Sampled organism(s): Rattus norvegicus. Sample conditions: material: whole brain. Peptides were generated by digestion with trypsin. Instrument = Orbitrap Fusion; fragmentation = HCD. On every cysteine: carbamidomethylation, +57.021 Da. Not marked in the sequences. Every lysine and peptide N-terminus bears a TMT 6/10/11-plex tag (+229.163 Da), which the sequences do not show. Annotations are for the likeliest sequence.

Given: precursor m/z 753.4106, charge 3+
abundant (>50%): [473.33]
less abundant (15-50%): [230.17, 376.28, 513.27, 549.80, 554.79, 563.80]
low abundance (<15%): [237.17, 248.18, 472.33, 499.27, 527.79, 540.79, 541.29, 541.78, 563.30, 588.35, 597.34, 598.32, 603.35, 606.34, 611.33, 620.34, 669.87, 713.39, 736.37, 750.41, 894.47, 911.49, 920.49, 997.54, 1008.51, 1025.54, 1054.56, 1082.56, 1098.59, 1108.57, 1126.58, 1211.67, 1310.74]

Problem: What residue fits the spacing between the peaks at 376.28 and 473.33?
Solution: The gap amounts to 97.05; the matching residue is proline (P) at residue mass 97.05.

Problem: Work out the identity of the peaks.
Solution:
| m/z | ion |
|---|---|
| 230.17 | cleaved tag |
| 237.17 | y2 2+ |
| 376.28 | y1 |
| 473.33 | y2 |
| 513.27 | b7 2+ |
| 554.79 | b8-H2O 2+ |
| 563.80 | b8 2+ |
| 588.35 | y3 |
| 603.35 | b3-NH3 |
| 611.33 | b9-H2O 2+ |
| 620.34 | b9 2+ |
| 669.87 | b10 2+ |
| 713.39 | b11 2+ |
| 750.41 | b4-NH3 |
| 894.47 | b6-NH3 |
| 911.49 | b6 |
| 920.49 | y7 |
| 997.54 | a7 |
| 1008.51 | b7-NH3 |
| 1025.54 | b7 |
| 1098.59 | a8 |
| 1108.57 | b8-H2O |
| 1126.58 | b8 |

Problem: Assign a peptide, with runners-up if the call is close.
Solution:
* RFSFSGNTLVSSSADPK (confident, 99%)